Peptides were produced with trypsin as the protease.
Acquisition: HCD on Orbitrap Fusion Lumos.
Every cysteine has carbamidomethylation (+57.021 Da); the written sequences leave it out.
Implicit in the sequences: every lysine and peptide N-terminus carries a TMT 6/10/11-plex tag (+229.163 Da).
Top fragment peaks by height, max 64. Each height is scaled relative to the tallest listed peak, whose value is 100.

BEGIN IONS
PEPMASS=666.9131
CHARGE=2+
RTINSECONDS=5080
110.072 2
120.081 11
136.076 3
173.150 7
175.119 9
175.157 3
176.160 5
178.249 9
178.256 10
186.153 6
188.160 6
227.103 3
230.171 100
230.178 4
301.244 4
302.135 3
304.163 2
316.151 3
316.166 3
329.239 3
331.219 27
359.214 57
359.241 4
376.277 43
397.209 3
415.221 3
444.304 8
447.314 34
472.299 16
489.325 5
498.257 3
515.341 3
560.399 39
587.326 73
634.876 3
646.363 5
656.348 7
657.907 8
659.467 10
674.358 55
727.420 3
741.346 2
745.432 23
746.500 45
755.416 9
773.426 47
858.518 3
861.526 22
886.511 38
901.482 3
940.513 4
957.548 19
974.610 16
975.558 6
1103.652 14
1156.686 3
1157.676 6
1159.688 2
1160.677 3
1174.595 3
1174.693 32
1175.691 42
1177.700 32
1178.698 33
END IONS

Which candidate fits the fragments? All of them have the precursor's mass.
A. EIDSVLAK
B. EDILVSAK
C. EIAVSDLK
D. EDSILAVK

Answer: A
Match counts for b and y ions: 14 for A, 8 for B, 6 for C and 6 for D.

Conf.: very strong, 99%
What each peak is: whole tag (230.171) | int(DSV) (302.135) | int(IDS) (316.151) | a1 (331.219) | b1 (359.214) | y1 (376.277) | int(IDSV) (415.221) | a2 (444.304) | y2 (447.314) | b2 (472.299) | y3 (560.399) | b3 (587.326) | a4 (646.363) | b4-H2O (656.348) | p-H2O 2+ (657.907) | y4 (659.467) | b4 (674.358) | a5 (745.432) | y5 (746.500) | b5-H2O (755.416) | b5 (773.426) | a6 (858.518) | y6 (861.526) | b6 (886.511) | b7 (957.548) | y7 (974.610)